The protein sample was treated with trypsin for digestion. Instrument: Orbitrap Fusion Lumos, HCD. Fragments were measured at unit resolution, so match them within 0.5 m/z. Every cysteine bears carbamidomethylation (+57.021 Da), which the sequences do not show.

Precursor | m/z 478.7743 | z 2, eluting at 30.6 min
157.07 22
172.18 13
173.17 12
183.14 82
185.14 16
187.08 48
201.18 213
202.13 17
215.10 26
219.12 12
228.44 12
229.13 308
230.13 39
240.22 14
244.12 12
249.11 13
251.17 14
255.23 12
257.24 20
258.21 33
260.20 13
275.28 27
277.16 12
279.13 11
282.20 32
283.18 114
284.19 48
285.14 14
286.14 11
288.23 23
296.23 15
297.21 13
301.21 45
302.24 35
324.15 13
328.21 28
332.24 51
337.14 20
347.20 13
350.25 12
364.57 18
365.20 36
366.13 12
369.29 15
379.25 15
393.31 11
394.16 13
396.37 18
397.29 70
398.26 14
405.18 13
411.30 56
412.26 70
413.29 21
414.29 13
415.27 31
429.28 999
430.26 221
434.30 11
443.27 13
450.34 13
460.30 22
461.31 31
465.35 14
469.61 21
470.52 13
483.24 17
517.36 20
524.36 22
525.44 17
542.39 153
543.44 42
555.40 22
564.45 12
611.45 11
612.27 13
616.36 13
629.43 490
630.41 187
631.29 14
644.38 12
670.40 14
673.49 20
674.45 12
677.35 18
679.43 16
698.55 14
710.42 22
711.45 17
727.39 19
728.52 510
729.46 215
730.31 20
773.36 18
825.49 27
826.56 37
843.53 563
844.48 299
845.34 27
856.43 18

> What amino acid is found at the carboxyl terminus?
Lysine (K)

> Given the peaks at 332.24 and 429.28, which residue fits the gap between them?
Between the peaks lies a gap of 97.04, matching proline (P), for which the residue mass is 97.05.

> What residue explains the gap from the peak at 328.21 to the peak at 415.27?
The gap is 87.06, which matches serine (S), residue mass 87.03.

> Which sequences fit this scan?
1. IDVSLPGQK - 0.99

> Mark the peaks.
a2 at 201.18 | b2 at 229.13 | y2-NH3 at 258.21 | y2 at 275.28 | b3 at 328.21 | y3 at 332.24 | b4-H2O at 397.29 | b4-H2O M+1 at 398.26 | y4-H2O at 411.30 | y4-NH3 at 412.26 | y4-NH3 M+1 at 413.29 | b4 at 415.27 | y4 at 429.28 | y4 M+1 at 430.26 | y5-H2O at 524.36 | y5 at 542.39 | y5 M+1 at 543.44 | y6 at 629.43 | y6 M+1 at 630.41 | y7-H2O at 710.42 | y7 at 728.52 | y7 M+1 at 729.46 | y8-H2O at 825.49 | y8-NH3 at 826.56 | y8 at 843.53 | y8 M+1 at 844.48

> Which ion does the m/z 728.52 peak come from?
The identity of the m/z 728.52 peak is y7: the last 7 residues (VSLPGQK), charge 1+.

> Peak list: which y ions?
y2, y3, y4, y5, y6, y7 and y8.